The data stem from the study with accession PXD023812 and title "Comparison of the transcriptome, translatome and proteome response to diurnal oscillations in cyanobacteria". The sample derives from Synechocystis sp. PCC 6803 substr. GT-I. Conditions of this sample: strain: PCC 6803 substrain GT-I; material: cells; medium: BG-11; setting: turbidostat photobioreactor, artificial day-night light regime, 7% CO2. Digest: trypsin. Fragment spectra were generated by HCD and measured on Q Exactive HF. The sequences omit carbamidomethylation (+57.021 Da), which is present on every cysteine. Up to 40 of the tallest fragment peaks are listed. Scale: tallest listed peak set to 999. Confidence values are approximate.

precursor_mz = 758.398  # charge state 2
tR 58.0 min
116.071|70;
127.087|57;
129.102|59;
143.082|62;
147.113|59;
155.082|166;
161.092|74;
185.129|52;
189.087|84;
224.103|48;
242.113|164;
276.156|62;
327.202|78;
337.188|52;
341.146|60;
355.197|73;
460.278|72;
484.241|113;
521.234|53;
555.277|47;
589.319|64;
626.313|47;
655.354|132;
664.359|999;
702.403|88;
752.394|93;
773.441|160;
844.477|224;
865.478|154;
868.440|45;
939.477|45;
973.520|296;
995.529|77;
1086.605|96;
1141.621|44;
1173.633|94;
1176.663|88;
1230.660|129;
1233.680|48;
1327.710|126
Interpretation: STPGSLEAALEALEK (near certain, 99%)
Molecular formula: C65H110N16O25; Theoretical neutral mass: 1514.7828 Da; Explained intensity: 79%; Backbone bonds with an ion: 12 of 14; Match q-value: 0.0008; Source protein: Glutamine synthetase (glnA, P77961); Position in protein: 413-427; Observed mass: 1514.781 Da; Order not shown by the fragments: S1-T2, A12-L13
Labelled peaks: internal-PG-CO (127.087), y1-H2O (129.102), internal-AA (143.082), y1 (147.113), internal-PG (155.082), a2 (161.092), internal-AL (185.129), b2 (189.087), internal-PGS-H2O (224.103), internal-PGS (242.113), y2 (276.156), internal-PGSL (355.197), y4 (460.278), internal-PGSLE (484.241), internal-PGSLEA (555.277), y5 (589.319), y13-H2O++ (655.354), y13++ (664.359), y6 (702.403), y7 (773.441), y8 (844.477), y9 (973.520), y10 (1086.605), y11 (1173.633), y12 (1230.660), y13 (1327.710)